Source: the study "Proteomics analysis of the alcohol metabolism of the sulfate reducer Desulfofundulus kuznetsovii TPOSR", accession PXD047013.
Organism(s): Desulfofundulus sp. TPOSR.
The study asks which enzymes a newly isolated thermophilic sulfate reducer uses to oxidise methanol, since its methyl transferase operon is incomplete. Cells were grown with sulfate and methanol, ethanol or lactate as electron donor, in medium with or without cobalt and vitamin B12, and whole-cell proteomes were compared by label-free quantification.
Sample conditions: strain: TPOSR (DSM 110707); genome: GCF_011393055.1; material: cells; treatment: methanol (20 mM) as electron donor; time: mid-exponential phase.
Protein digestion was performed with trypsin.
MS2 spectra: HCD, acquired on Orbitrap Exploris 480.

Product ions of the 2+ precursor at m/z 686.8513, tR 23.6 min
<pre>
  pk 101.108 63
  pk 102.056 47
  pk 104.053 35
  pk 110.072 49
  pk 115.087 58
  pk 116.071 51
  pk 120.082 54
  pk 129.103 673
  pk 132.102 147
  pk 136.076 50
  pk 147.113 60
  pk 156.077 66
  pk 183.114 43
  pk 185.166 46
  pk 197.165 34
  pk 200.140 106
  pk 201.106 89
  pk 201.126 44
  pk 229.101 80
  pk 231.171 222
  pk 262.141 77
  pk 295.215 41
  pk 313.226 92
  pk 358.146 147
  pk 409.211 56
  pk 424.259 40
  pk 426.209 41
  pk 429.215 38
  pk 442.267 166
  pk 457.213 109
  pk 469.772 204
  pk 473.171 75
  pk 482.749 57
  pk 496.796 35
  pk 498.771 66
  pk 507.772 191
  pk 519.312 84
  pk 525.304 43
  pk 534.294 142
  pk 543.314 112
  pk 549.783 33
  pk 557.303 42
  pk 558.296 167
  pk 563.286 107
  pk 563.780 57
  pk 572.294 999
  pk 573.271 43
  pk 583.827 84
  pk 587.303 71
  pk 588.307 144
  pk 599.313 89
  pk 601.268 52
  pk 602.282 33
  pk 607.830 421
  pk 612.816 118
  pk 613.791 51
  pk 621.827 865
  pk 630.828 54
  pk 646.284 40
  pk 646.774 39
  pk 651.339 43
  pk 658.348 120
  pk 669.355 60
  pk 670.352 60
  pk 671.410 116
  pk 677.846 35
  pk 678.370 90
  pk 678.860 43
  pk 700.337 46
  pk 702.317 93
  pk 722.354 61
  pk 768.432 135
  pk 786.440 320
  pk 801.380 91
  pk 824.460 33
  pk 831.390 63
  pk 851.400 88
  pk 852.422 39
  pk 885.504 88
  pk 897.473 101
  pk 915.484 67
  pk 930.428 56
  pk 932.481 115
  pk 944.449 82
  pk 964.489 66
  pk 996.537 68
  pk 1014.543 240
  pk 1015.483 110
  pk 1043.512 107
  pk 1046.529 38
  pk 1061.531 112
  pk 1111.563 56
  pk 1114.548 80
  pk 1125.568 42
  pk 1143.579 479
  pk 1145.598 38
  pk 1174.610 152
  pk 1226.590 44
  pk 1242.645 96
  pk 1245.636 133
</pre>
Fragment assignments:
- y1 +K, 147.113
- y2 +D, 262.141
- y3 +F, 409.211
- y5 +EL, 651.339
- b6, 722.354
- b7 +E, 851.400
- b7++, 426.209
- b8 +L, 964.489
- b8++, 482.749
- b9 +F, 1111.563
- b10 +D, 1226.590
- b10++, 613.791
- y1-H2O, 129.103
- y8-H2O, 932.481
- y9-H2O, 1061.531
- parent-H2O++, 677.846
- Imm-K, 101.108
- Imm-E, 102.056
- Imm-H, 110.072
- Imm-F, 120.082
Top candidate: HREALDELFDK, 90%
Mods: none | Formula: C60H93N17O20 | Precursor error: +7.1 ppm | Cleavages seen: 5 of 10 | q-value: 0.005